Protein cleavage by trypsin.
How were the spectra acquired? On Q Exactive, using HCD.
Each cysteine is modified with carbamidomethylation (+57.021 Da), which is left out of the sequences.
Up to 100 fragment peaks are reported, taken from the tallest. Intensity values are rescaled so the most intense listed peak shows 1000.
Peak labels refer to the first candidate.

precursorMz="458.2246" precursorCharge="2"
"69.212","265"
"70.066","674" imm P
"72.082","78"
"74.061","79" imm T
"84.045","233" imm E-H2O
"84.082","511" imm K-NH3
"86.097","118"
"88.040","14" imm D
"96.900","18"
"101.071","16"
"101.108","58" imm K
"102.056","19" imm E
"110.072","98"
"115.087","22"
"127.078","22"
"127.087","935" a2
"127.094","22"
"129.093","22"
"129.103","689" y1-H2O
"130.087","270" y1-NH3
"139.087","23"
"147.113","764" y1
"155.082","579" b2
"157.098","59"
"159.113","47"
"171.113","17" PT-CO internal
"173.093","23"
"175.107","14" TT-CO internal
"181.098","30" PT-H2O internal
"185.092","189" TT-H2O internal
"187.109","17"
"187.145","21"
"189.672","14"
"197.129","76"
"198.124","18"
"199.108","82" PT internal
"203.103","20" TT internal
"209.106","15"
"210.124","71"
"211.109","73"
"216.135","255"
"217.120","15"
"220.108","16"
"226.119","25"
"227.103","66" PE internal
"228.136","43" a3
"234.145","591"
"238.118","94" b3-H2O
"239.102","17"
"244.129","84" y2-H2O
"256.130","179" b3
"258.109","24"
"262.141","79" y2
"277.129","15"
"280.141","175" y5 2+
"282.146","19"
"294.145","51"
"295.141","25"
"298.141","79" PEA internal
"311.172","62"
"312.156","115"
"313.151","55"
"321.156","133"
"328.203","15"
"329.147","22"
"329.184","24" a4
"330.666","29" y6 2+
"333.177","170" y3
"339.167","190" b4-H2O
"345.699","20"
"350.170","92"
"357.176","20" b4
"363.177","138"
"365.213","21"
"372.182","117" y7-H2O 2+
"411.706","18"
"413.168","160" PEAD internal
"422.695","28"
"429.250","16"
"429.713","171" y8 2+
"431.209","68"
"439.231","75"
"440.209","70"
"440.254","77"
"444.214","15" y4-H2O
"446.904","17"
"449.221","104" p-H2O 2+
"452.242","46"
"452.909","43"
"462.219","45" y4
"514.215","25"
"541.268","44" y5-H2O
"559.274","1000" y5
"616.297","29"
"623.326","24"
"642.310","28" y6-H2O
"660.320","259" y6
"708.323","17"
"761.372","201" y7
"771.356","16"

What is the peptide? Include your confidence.
1. GPTTPEADK (confidence 99%)

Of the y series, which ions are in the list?
y1, y2, y3, y4, y5, y6, y7 and y8.